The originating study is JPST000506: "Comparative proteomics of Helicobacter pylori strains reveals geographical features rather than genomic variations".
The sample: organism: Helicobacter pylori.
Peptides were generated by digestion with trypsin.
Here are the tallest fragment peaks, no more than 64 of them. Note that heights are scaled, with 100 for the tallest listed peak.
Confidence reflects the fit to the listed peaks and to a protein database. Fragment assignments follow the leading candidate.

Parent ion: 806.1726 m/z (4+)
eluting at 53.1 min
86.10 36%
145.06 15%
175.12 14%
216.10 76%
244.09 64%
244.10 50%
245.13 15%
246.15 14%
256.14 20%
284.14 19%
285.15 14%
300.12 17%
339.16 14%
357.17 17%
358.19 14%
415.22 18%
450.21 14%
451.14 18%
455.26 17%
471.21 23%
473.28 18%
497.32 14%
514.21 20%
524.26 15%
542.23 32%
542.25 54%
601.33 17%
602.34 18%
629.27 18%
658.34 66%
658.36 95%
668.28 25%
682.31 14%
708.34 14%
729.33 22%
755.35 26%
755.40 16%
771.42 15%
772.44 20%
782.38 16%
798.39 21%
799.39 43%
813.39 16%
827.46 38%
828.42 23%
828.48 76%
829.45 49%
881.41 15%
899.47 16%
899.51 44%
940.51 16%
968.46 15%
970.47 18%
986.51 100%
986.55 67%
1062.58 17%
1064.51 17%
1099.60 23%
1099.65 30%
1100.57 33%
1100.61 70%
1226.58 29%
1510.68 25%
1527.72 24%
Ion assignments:
658.36,y6
216.10,a2
828.48,y8
986.55,y10
244.09,b2
542.25,b5
899.51,y9
799.39,b8
1226.58,b12
755.35,b15-H2O(2+)
668.28,b7-H2O
1510.68,b15-NH3
1527.72,b15
1099.60,y22(2+)
471.21,b4
514.21,PSDVD internal
629.27,b6
473.28,y4
357.17,b3
601.33,y5
782.38,b8-NH3
940.51,y19-NH3(2+)
145.06,a1
246.15,y2
285.15,LGN internal
339.16,b3-H2O
Call: (+57.02)-DALNASGLKPSDVDSVILGNVLSAGLGQNIAR
Probability: 40%
Neutral mass: 3220.661 Da